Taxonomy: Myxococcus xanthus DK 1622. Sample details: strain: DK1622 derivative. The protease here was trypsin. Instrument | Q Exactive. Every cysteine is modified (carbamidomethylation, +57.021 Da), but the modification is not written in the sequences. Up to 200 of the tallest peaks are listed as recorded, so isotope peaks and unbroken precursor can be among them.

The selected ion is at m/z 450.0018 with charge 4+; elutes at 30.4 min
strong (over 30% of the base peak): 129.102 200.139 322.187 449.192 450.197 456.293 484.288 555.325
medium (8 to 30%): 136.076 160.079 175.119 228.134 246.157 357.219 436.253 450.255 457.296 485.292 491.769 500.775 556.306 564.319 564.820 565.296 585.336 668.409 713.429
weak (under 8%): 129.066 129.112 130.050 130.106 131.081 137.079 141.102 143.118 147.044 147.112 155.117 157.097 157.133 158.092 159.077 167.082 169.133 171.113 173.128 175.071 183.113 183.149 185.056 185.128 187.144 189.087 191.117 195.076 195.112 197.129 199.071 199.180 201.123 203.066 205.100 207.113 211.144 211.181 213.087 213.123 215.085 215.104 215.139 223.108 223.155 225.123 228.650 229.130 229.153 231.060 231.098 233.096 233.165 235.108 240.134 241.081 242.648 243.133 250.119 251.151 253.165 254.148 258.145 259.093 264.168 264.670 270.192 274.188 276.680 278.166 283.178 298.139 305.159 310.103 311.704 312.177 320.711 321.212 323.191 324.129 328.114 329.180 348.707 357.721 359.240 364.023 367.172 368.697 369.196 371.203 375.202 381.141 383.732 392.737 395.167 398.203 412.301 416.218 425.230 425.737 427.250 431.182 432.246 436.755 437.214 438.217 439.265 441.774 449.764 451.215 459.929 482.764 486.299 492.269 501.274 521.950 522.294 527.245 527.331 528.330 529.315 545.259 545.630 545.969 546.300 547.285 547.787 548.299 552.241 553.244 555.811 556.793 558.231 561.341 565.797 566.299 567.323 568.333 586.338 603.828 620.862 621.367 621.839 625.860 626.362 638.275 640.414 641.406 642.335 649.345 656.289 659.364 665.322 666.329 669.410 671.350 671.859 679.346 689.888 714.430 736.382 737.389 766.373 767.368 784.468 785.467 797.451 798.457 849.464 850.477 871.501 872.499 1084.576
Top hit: LRVDALEESAKEPLAR
Est. probability: 99%
Alternatives: none in contention
Formula: C77H133N23O26
Calculated monoisotopic mass: 1795.9792 Da
Protein: Efflux transporter, outer membrane efflux protein (MXAN_3905, Q1D5I8)
Position in protein: 297-312
Observed mass: 1795.978 Da
Order not fixed by the main ion series: L1-R2, V3-D4
Matched peaks: 555.33 = b5, 456.29 = y4, 484.29 = b4, 200.14 = internal AK, 585.34 = y5, 175.12 = y1, 668.41 = b6, 565.30 = y10(2+), 436.25 = y8(2+), 491.77 = y9-H2O(2+), 713.43 = y6, 246.16 = y2, 457.30 = y4 isotope, 500.78 = y9(2+), 357.22 = y6(2+), 485.29 = b4 isotope, 640.41 = a6, 565.80 = y10(2+) isotope, 492.27 = y9-H2O(2+) isotope, 871.50 = y8, 359.24 = y3, 784.47 = y7, 586.34 = y5 isotope, 797.45 = b7, 215.14 = internal LE-CO, 669.41 = b6 isotope, 158.09 = y1-NH3, 527.33 = a5, 241.08 = internal EE-H2O, 253.17 = b2-NH3, 183.15 = internal PL-CO, 211.14 = internal PL, 159.08 = internal SA, 714.43 = y6 isotope, 436.76 = y8(2+) isotope, 567.32 = y5-H2O, 231.10 = internal EE-CO, 240.13 = internal KE-H2O, 228.65 = y4(2+), 157.13 = internal AL-CO, 501.27 = y9(2+) isotope, 392.74 = y7(2+), 259.09 = internal EE, 131.08 = internal SA-CO, 439.27 = y4-NH3, 229.13 = y2-NH3, 371.20 = internal RVD, 872.50 = y8 isotope, 270.19 = b2, 785.47 = y7 isotope, 185.13 = internal AL, 798.46 = b7 isotope, 129.11 = R immonium, 243.13 = internal LE, 229.15 = y4(2+) isotope, 383.73 = y7-H2O(2+), 329.18 = internal AKE, 215.10 = internal VD, 278.17 = b5(2+), 242.65 = b4(2+), 225.12 = internal LE-H2O, 528.33 = a5 isotope, 566.30 = y10(2+) 2nd isotope, 621.84 = y11(2+), 671.35 = b12(2+), 258.15 = internal KE, 357.72 = y6(2+) isotope, 348.71 = y6-NH3(2+), 486.30 = b4 2nd isotope, 427.25 = y8-H2O(2+)